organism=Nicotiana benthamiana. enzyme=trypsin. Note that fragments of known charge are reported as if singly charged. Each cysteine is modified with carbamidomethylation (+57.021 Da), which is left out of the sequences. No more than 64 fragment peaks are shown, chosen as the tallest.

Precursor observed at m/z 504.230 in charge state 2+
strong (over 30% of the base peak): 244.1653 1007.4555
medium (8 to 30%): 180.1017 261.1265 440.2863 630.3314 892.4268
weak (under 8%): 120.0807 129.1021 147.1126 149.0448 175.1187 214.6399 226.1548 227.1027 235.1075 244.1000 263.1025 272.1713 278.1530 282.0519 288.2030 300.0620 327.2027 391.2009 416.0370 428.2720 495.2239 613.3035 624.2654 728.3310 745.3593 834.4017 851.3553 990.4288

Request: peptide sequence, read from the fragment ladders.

With a charge of 2+, the precursor at m/z 504.230 amounts to 1006.445 Da as a neutral molecule.

y-ion series, C-terminus onward, starting at 19.018 (water plus a proton):
y1 175.1187: +156.1009 = R
y2 272.1713: +97.0526 = P
y3 428.2720: +156.1007 = R
y5 630.3314: +202.0594 = a gap that may be A + M, or D + S (this step gives no order)
y6 745.3593: +115.0279 = D
y7 892.4268: +147.0675 = F
Step from the final y ion to the whole peptide (MH+): 115.03 = D

The steps fix DFD[202.0594]RPR, where a mass stands for residues that they leave open.

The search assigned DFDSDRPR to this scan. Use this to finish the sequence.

SD accounts for the 202.0594 gap (calc. 202.059).
Calculated mass 1006.447 Da; observed 1006.445 Da.

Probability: 99%
Assigned peaks: 175.1187 y1 | 272.1713 y2 | 428.2720 y3 | 630.3314 y5 | 745.3593 y6 | 892.4268 y7 | 263.1025 b2 | 613.3035 y5-NH3 | 728.3310 y6-NH3 | 235.1075 a2 | 495.2239 p-H2O++ | 1007.4555 p | 120.0807 Imm-F